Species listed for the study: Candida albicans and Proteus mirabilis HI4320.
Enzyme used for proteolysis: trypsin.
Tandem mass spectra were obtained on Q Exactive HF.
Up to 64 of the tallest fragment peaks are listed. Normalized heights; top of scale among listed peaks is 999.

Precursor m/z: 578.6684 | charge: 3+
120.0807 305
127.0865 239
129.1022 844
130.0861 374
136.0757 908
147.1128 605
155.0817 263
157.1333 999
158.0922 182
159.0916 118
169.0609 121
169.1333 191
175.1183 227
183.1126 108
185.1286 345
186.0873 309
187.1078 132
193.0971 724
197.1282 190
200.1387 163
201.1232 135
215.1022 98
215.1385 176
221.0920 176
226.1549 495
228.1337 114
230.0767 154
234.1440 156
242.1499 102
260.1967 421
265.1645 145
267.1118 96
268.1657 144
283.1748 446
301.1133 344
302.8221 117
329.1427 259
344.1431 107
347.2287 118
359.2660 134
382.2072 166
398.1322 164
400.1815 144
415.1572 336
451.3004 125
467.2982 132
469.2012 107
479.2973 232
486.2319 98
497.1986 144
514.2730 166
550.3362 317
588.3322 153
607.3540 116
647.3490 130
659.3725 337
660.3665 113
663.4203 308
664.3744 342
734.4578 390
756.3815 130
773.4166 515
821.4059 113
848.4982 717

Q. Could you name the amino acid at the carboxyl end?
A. K, that is, lysine.

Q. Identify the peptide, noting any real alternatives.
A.
1) ALGPKPVANINANDVIK (confidence 99%)

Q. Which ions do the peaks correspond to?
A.
y(1)-18 129.1022
y(1)-17 130.0861
y(1) 147.1128
a(2) 157.1333
b(2) 185.1286
b(3) 242.1499
y(2) 260.1967
internal LGP 268.1657
internal GPK 283.1748
internal AND 301.1133
y(3) 359.2660
internal PVAN 382.2072
internal ANDV 400.1815
internal NAND 415.1572
b(5) 467.2982
y(5) 588.3322
internal PKPVAN 607.3540
y(6) 659.3725
b(7) 663.4203
b(8) 734.4578
y(7) 773.4166
b(9) 848.4982

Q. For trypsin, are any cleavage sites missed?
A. No, none.

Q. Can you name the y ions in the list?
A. y1, y2, y3, y5, y6 and y7.

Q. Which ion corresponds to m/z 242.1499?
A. m/z 242.1499 is due to b(3), that is, the first 3 residues (ALG), charge 1+.

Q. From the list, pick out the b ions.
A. b2, b3, b5, b7, b8 and b9.